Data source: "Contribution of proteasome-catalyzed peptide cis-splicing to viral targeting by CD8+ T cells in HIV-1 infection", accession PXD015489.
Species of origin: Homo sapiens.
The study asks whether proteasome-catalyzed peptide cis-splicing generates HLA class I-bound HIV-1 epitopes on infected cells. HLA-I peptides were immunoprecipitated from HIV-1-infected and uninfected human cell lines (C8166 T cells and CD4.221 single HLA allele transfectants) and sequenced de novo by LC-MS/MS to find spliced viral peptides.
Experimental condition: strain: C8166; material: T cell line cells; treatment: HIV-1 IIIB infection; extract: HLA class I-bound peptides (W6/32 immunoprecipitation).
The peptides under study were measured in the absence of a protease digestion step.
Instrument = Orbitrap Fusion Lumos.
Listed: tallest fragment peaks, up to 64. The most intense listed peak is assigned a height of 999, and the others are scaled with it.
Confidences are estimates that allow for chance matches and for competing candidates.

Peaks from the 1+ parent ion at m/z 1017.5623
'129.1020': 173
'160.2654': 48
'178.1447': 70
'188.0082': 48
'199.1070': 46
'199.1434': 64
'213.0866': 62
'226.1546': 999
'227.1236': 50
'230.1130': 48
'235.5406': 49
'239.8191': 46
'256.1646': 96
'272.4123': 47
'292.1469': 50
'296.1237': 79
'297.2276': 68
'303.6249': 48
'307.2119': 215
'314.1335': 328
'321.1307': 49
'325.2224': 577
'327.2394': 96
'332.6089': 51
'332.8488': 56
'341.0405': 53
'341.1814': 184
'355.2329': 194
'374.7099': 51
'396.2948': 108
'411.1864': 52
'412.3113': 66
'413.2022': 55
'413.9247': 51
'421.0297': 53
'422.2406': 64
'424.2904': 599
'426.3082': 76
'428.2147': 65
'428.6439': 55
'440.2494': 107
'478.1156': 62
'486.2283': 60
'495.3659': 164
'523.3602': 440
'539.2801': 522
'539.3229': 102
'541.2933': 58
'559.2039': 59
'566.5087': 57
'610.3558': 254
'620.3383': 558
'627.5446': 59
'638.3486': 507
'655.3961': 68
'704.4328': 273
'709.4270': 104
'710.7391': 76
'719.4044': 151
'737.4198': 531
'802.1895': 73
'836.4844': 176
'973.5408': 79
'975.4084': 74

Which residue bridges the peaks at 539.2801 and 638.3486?
A residue mass of 99.0684, that of valine (V), matches the observed gap of 99.0685.

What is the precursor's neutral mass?
Using (m/z − 1.00728) × 1, the mass is 1016.555 Da.

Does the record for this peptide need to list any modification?
No, none to report.

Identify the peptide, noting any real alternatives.
PTDPKVVVY [0.99]

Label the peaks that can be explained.
m/z 424.29: int PKVV
m/z 325.22: int PKV
m/z 620.34: b6-H2O
m/z 737.42: b7
m/z 539.28: b5
m/z 638.35: b6
m/z 523.36: int PKVVV
m/z 314.13: b3
m/z 704.43: y6
m/z 610.36: a6
m/z 341.18: int DPK
m/z 836.48: b8
m/z 719.40: b7-H2O
m/z 440.25: int DPKV
m/z 709.43: a7
m/z 327.24: int KVV
m/z 426.31: int KVVV
m/z 411.19: b4
m/z 199.11: b2

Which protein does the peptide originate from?
Beta/gamma crystallin domain-containing protein 1 (CRYBG1, Q9Y4K1), residues 1623 to 1631.

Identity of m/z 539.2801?
That peak, m/z 539.2801, is b5: the first 5 residues (PTDPK), charge 1+.